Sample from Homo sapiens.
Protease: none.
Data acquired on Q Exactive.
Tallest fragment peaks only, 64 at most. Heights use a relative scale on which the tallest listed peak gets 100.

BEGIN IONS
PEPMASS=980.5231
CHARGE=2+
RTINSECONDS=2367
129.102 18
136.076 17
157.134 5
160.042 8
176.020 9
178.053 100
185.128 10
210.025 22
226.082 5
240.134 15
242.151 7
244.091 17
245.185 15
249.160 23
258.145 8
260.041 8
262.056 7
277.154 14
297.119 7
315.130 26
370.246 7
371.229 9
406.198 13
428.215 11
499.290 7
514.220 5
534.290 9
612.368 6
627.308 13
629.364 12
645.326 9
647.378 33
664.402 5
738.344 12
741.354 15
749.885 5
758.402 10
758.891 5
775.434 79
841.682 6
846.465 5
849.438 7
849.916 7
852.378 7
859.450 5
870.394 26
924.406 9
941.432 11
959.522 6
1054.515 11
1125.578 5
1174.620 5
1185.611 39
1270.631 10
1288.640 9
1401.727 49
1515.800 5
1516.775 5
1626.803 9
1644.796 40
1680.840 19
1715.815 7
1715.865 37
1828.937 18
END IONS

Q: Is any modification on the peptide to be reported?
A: None to report.

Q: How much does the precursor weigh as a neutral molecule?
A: M = (m/z − 1.00728) × 2 = 1959.032 Da.

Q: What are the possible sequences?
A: YIEKIQPSGGTNINEALL
Chance of being right: 0.99
Also possible: n/a

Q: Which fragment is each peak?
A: 136.08: imm Y | 157.13: int(AL-CO) | 185.13: int(AL) | 226.08: int(NE-H2O) | 240.13: int(EK-H2O) | 242.15: int(IQ) | 244.09: int(NE) | 245.19: y2 | 249.16: a2 | 258.15: int(EK) | 277.15: b2 | 297.12: int(NEA-H2O) | 315.13: int(NEA) | 370.25: int(KIQ) | 371.23: int(IEK) | 406.20: b3 | 428.22: int(INEA) | 499.29: int(EKIQ) | 534.29: b4 | 629.36: b5-H2O | 647.38: b5 | 749.89: b14-NH3(2+) | 758.40: b14(2+) | 775.43: b6 | 849.44: b16-H2O(2+) | 849.92: b16-NH3(2+) | 959.52: b8 | 1174.62: b11 | 1185.61: y12 | 1270.63: b12-H2O | 1288.64: b12 | 1401.73: b13 | 1515.80: b14 | 1626.80: b15-H2O | 1644.80: b15 | 1715.87: b16 | 1828.94: b17